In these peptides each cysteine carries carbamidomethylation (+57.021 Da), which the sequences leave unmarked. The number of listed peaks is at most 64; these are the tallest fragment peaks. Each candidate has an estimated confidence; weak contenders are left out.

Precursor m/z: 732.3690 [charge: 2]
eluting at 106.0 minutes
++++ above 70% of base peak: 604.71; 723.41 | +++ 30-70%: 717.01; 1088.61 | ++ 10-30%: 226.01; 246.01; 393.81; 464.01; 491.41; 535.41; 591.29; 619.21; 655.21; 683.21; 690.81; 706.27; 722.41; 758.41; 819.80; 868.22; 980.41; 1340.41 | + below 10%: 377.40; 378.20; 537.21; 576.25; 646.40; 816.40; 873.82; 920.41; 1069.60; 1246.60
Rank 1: VGVCGATIDTIMAR
ID confidence: 0.99
PTMs: only the fixed ones | Molecular formula: C60H106N18O20S2 | Theoretical neutral mass: 1462.7272 Da | Error: -2.6 ppm | Share of listed intensity explained: 46% | Backbone bonds with an ion: 7 of 13 | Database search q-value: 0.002 | Source protein: Carbon monoxide dehydrogenase (dsmv_0197, S7TNN8) | Residues: 78-91 | Species: Desulfococcus multivorans | Precursor neutral mass: 1462.723 Da
Annotated peaks:
mz,ion
246.01,y2
377.40,y3
591.29,y5
604.71,y11 2+
683.21,y13 2+
706.27,y6
723.41,p-H2O 2+
758.41,b8
920.41,y8
1069.60,b11-H2O

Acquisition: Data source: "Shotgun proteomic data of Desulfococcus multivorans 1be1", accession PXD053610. The biological material was derived from Desulfococcus multivorans DSM 2059. Recorded for this sample: strain: 1be1 (DSM 2059); material: cells; extract: whole-cell lysate, tryptic digest (soluble proteins, shotgun). enzyme=trypsin. The instrument in this experiment was Bruker Daltonics amaZon series. The fragment scans are low resolution (about ±0.5 m/z).